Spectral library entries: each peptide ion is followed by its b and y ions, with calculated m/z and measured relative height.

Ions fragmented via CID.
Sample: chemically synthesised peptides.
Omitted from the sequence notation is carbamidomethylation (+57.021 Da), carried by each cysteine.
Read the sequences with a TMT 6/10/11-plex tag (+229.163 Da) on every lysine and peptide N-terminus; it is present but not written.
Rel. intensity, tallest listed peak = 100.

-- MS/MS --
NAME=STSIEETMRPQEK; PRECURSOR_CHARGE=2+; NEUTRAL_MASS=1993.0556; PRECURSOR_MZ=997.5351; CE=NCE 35
| m/z | intensité | attribution |
| ----- | ----- | ----- |
| 730.430 | 100 | y4 |
| 1247.661 | 49 | y8 |
| 747.409 | 48 | b5 |
| 1118.619 | 45 | y7 |
| 1264.641 | 42 | b9 |
| 876.451 | 41 | b6 |
| 809.901 | 33 | b12++ |
| 505.318 | 32 | y2 |
| 1376.704 | 28 | y9 |
| 376.276 | 25 | y1 |
| 618.366 | 22 | b4 |
| 1618.794 | 21 | b12 |
| 886.531 | 19 | y5 |
| 624.334 | 17 | y8++ |
| 977.499 | 16 | b7 |
| 1017.571 | 15 | y6 |
| 1489.752 | 15 | b11 |
| 1576.820 | 14 | y11 |
| 839.438 | 13 | y12++ |
| 745.380 | 11 | b11++ |
| 788.914 | 11 | y11++ |
| 1108.539 | 11 | b8 |
| 1677.868 | 10 | y12 |
| 418.250 | 9 | b2 |
| 559.813 | 9 | y7++ |
| 317.202 | 7 | b1 |
| 632.824 | 4 | b9++ |
| 633.377 | 4 | y3 |
| 688.856 | 4 | y9++ |
| 509.289 | 3 | y6++ |
| 1361.693 | 1 | b10 |

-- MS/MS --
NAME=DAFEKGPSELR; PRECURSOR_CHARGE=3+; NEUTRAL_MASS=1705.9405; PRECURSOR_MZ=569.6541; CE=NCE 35
| m/z | intensité | attribution |
| ----- | ----- | ----- |
| 710.380 | 100 | b9++ |
| 288.203 | 31 | y2 |
| 766.922 | 15 | b10++ |
| 681.883 | 12 | y10++ |
| 525.305 | 10 | b5++ |
| 508.309 | 7 | y7++ |
| 646.364 | 7 | y9++ |
| 345.197 | 5 | b1 |
| 553.816 | 5 | b6++ |
| 692.345 | 4 | b4 |
| 175.119 | 2 | y1 |
| 416.234 | 2 | b2 |
| 563.303 | 2 | b3 |
| 645.858 | 2 | b8++ |
| 658.352 | 2 | y6 |
| 601.330 | 1 | y5 |

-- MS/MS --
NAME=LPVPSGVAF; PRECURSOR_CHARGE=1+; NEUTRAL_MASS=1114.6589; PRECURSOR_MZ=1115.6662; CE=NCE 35
| m/z | intensité | attribution |
| ----- | ----- | ----- |
| 539.375 | 100 | b3 |
| 577.298 | 94 | y6 |
| 773.419 | 91 | y8 |
| 879.550 | 84 | b7 |
| 950.587 | 76 | b8 |
| 780.482 | 28 | b6 |
| 343.254 | 20 | b1 |
| 723.460 | 14 | b5 |
| 440.307 | 13 | b2 |
| 676.366 | 2 | y7 |
| 636.428 | 1 | b4 |

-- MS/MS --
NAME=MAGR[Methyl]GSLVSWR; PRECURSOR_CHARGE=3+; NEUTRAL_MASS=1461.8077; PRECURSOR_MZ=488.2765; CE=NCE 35
| m/z | intensité | attribution |
| ----- | ----- | ----- |
| 551.816 | 100 | b9++ |
| 716.407 | 100 | b5 |
| 448.230 | 83 | y3 |
| 547.299 | 80 | y4 |
| 644.855 | 79 | b10++ |
| 330.197 | 67 | b4++ |
| 804.436 | 43 | y7 |
| 175.119 | 33 | y1 |
| 551.809 | 30 | y10++ |
| 508.300 | 29 | b8++ |
| 432.248 | 28 | b2 |
| 659.386 | 25 | b4 |
| 660.383 | 25 | y5 |
| 274.153 | 24 | y4++ |
| 361.211 | 22 | b1 |
| 458.765 | 22 | b7++ |
| 358.707 | 20 | b5++ |
| 402.223 | 16 | b6++ |
| 361.198 | 14 | y2 |
| 1102.624 | 12 | b9 |
| 330.695 | 11 | y5++ |
| 374.211 | 10 | y6++ |
| 747.415 | 10 | y6 |
| 516.291 | 7 | y9++ |
| 1102.612 | 4 | y10 |
| 181.103 | 3 | y2++ |
| 916.524 | 3 | b7 |
| 224.619 | 2 | y3++ |
| 803.440 | 2 | b6 |
| 1015.592 | 2 | b8 |
| 402.722 | 1 | y7++ |
| 974.553 | 1 | y8 |